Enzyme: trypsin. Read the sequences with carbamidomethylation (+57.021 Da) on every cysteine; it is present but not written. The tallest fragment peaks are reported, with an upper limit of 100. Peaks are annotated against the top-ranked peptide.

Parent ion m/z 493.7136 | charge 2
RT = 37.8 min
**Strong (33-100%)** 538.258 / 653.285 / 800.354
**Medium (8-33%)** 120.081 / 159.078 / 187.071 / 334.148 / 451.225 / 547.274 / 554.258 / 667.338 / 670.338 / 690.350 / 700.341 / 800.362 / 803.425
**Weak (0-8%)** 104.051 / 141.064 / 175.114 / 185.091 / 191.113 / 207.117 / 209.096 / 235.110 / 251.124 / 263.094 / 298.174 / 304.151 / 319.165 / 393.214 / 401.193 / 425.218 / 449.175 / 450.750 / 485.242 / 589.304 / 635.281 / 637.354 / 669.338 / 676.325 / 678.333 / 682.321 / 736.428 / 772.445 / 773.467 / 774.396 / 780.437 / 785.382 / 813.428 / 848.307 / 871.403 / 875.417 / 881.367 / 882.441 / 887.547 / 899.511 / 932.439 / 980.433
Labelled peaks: {"y3+ +FER": 451.225, "y4+ +S": 538.258, "y5+ +D": 653.285, "y6+ +F": 800.354, "y7+ +A": 871.403, "b2+ +DA": 187.071, "b4+ +FD": 449.175, "y5-H2O+": 635.281, "a2+": 159.078, "imm(F)": 120.081}
Candidate sequences:
#1 DAFDSFER	very high
Modified residues: none
Molecular formula: C43H59N11O16
Precursor mass error: -1.5 ppm
Intensity explained: 51%
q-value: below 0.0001
Neutral mass: 985.413 Da
Residues whose order the peaks leave open: F6-R8